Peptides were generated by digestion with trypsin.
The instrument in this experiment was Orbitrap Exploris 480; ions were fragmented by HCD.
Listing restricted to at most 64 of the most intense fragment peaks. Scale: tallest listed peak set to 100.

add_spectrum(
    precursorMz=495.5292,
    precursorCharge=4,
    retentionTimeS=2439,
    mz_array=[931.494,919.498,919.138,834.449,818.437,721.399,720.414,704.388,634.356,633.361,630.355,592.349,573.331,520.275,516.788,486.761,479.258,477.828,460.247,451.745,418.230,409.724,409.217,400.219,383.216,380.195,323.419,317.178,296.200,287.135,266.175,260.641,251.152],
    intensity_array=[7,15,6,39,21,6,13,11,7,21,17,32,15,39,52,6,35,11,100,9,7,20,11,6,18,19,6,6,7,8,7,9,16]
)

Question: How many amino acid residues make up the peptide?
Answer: Its length is 17 residues.

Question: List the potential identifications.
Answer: {"LHEVLQNLITNAIHHAR": "almost certain, 99%"}

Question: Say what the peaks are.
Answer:
b2	251.152
y4(2+)	260.641
int TNA	287.135
y5(2+)	317.178
b3	380.195
y3	383.216
int ITNA	400.219
b7-NH3(2+)	409.217
y7(2+)	409.724
y8(2+)	460.247
b4	479.258
y9(2+)	516.788
y4	520.275
y10(2+)	573.331
b5	592.349
y11(2+)	630.355
y5	633.361
y6	704.388
b6	720.414
b13-H2O(2+)	721.399
y7	818.437
b7	834.449
y8	919.498

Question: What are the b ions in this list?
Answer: b2, b3, b4, b5, b6 and b7.

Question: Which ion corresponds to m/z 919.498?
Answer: The ion y8 accounts for m/z 919.498: the last 8 residues (TNAIHHAR), charge 1+.

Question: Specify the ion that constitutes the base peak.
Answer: mz=460.247; ion=y8(2+); description=the last 8 residues (TNAIHHAR), charge 2+

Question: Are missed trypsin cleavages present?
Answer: None present.